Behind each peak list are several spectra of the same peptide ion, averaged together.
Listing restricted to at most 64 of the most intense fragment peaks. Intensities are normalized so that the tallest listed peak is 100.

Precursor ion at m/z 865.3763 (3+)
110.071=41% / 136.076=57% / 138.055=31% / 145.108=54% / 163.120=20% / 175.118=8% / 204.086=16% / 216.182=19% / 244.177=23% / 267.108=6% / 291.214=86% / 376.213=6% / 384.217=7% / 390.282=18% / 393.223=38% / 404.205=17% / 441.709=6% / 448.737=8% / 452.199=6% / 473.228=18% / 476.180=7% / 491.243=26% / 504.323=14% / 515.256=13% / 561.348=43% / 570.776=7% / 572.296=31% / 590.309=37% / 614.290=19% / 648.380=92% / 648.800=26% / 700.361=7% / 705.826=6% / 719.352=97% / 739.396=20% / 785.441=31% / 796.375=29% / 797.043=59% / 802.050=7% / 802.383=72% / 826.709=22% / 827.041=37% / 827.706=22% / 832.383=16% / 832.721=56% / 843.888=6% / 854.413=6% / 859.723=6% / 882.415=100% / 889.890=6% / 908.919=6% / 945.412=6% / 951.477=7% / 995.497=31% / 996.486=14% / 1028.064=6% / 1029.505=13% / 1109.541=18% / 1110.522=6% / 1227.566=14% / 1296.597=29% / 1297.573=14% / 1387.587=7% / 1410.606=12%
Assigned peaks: y1 +K(+144.10) 291.214, y2 +V 390.282, y3 +N 504.323, y4 +G 561.348, y5 +S 648.380, y6 +H 785.441, y6^2 393.223, y8 +DE 1029.505, y8^2 515.256, b1 +(+144.10)-V 244.177, b2 +C(+57.02) 404.205, b3 +S 491.243, b4 +V 590.309, b5 +E 719.352, b6 +Y 882.415, b7 +I 995.497, b8 +N 1109.541, y6-H2O^2 384.217, y7-H2O^2 448.737, y9-H2O^2 570.776, y10-H3PO4 1227.566, y10-H3PO4^2 614.290, b3-H2O 473.228, b4-H2O 572.296, a1 216.182, a2 376.213, a6 854.413, prec-H3PO4^3 832.721, prec^2 1297.573, internal EH 267.108, internal C(+57.02)SVE 476.180, immonium H 110.071, immonium Y 136.076, whole tag 145.108, b7 13C 996.486
Interpretation: (+144.10)-VC(+57.02)SVEYINC(+57.02)S(+79.97)EDEHSGNVK(+144.10)
Assignment confidence: confident
Modifications: an iTRAQ 4-plex tag on the N-terminus, carbamidomethylation on C2, carbamidomethylation on C9, phosphorylation on S10 and an iTRAQ 4-plex tag on K19 | Formula: C98[13C]6H165N28[15N]2O41PS2 | Theoretical neutral mass: 2593.1070 Da | Backbone bonds with an ion: 15 of 18

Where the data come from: The sample originates from Mus musculus. Fragmentation mode: HCD.